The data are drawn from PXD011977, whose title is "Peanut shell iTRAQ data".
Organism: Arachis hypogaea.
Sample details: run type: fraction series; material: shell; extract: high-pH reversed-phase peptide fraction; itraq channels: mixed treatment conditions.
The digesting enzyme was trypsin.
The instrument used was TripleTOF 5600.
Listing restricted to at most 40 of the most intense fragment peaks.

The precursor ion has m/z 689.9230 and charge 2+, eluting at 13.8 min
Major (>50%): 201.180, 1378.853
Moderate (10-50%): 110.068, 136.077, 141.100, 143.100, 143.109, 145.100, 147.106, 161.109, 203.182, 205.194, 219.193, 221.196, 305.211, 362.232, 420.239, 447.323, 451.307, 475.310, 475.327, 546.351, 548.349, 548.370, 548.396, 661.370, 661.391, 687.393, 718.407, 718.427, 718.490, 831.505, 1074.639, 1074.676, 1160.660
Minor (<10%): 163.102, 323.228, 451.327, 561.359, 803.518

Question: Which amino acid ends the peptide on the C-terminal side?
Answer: Lysine (K).

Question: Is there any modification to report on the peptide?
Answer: Yes. The peptide carries the following: an iTRAQ 8-plex tag on the N-terminus and an iTRAQ 8-plex tag on K8.

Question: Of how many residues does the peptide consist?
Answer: Peptide length = 8 residues.

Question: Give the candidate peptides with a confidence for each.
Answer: [+304.2054]-GLADGLPK[+304.2054]
Probability correct: 0.99

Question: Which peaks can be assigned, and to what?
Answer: {"1378.85": "p", "548.37": "y2", "362.23": "b1", "305.21": "whole tag", "546.35": "b3", "718.49": "y4", "661.39": "b4", "718.41": "b5", "475.31": "b2", "447.32": "a2"}

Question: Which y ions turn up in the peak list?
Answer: y2 and y4.

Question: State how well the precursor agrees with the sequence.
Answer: The error is -9.2 ppm relative to the theoretical m/z of 689.9293.

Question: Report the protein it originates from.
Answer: Mitochondrial phosphate carrier protein (Ahy_B06g084556, A0A444YS77), residues 206 to 213.